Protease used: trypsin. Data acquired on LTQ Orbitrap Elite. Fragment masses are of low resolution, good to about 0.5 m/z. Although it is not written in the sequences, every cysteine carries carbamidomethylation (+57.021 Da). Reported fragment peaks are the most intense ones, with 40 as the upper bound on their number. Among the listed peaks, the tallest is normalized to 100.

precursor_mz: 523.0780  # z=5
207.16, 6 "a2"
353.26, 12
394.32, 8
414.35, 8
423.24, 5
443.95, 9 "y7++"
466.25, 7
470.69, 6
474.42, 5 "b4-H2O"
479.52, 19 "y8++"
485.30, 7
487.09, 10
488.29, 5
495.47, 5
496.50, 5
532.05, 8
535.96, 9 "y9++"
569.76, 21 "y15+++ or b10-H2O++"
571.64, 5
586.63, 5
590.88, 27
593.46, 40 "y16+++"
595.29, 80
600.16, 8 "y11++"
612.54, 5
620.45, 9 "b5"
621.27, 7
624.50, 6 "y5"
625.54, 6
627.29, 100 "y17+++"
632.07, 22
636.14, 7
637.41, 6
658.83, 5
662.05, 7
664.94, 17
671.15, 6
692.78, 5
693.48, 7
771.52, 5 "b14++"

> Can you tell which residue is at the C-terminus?
That is arginine (R).

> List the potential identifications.
* SFKEQLTALHEEGALAVYHAQLR: 0.99

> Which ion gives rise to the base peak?
mz=627.29; ion=y17+++; description=the last 17 residues (TALHEEGALAVYHAQLR), charge 3+

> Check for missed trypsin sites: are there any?
1, namely after K3.